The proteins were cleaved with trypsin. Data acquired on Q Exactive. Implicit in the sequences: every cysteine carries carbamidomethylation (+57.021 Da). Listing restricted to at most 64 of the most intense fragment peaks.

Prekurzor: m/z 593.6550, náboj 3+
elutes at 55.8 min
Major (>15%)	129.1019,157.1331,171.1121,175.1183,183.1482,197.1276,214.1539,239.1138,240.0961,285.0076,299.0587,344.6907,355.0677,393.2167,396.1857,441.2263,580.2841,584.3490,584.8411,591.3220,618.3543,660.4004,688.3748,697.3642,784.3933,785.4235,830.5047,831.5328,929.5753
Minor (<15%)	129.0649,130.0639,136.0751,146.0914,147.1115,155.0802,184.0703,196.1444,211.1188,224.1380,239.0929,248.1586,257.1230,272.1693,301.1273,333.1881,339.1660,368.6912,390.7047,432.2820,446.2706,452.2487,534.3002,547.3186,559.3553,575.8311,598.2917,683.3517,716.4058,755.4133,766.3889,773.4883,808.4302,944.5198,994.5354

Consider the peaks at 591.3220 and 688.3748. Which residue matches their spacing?
The interval measures 97.0528 and matches proline (P), residue mass 97.0528.

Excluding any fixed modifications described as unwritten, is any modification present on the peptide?
None to report.

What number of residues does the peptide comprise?
16 residues long.

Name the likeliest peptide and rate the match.
TPVYHVSPLPPGPYVR
Certainty: secure

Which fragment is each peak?
y(1) 175.1183, y(4) 534.3002, y(5) 591.3220, y(6) 688.3748, y(6) 2+ 344.6907, y(7) 785.4235, y(7) 2+ 393.2167, b(5) 598.2917, b(6) 697.3642, b(7) 784.3933, b(8) 2+ 441.2263, b(9) 994.5354, b(5)-H2O 580.2841, b(7)-H2O 766.3889, a(2) 171.1121, internal-PVYHVS 683.3517, Y immonium 136.0751
Probably co-isolated: QQVGLTLLGTR (2+), giving b(2) 257.1230, y(3) 333.1881, y(4) 446.2706, y(5) 559.3553, y(6) 660.4004, y(7) 773.4883, y(8) 830.5047, y(9) 929.5753